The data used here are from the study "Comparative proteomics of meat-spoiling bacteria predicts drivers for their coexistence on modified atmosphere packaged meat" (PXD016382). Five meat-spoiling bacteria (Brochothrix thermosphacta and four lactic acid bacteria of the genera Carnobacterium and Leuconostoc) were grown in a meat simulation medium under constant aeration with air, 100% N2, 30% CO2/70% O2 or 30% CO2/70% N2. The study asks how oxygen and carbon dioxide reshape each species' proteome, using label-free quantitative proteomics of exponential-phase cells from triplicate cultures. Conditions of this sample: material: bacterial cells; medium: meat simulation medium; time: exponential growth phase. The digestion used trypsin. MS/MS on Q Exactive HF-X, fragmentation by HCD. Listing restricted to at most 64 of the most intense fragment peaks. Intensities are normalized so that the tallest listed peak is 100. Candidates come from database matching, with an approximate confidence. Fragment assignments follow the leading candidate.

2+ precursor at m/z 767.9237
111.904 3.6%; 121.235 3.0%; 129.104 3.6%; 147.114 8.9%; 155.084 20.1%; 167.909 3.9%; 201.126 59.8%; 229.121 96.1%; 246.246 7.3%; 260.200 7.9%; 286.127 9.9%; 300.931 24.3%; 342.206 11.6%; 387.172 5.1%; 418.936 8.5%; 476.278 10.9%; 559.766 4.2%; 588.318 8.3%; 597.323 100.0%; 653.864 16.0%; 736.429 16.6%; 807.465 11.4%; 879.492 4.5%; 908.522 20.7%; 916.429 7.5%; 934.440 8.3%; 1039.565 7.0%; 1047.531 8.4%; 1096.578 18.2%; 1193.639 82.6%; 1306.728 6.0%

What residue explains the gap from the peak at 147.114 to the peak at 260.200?
The separation is 113.086, consistent with leucine or isoleucine (L/I) at residue mass 113.084.

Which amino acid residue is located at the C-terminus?
It is lysine (K).

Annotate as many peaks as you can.
129.10 is y1-H2O, 147.11 is y1, 155.08 is int. PG, 201.13 is a2, 229.12 is b2, 260.20 is y2, 286.13 is int. PGM, 342.21 is b3, 387.17 is int. PGMT, 476.28 is y4, 588.32 is y11-H2O(2+), 597.32 is y11(2+), 653.86 is y12(2+), 736.43 is y6, 807.47 is y7, 908.52 is y8, 1039.57 is y9, 1096.58 is y10, 1193.64 is y11, 1306.73 is y12

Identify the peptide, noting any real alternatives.
DILPGMTAFLSEIK
Chance of being right: 99%

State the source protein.
Beta-phosphoglucomutase (pgmB, A0AB35G1B1, Leuconostoc gelidum), residues 97 to 110 (not unique: other genes encoding it, 1).